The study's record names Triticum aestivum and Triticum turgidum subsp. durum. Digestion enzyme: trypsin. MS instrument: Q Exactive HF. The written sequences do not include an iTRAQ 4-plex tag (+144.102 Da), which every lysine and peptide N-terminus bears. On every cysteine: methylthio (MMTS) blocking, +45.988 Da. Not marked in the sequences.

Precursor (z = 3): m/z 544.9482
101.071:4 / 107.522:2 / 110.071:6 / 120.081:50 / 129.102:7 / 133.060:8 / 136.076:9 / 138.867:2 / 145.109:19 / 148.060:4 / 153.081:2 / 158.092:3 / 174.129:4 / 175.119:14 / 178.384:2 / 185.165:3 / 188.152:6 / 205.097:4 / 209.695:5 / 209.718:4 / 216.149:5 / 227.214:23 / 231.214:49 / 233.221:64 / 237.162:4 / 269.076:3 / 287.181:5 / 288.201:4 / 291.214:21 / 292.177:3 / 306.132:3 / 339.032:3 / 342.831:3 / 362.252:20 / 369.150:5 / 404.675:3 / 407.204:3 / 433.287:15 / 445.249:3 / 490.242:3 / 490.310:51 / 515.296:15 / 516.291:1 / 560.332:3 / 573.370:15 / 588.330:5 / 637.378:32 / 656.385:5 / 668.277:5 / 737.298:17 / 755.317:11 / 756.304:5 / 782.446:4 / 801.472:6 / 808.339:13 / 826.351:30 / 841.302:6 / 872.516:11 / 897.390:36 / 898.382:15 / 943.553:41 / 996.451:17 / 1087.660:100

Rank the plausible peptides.
- FDM[Oxidation]GGSAAVFGAAK (99%)

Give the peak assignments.
490.310 [y4] | 120.081 [immonium F] | 897.390 [b8] | 637.378 [y5] | 826.351 [b7] | 291.214 [y1] | 362.252 [y2] | 145.109 [whole tag] | 996.451 [b9] | 737.298 [b6-H2O] | 433.287 [y3] | 808.339 [b7-H2O] | 755.317 [b6] | 668.277 [b5] | 407.204 [b2] | 292.177 [b1] | 490.242 [b3-CH4SO]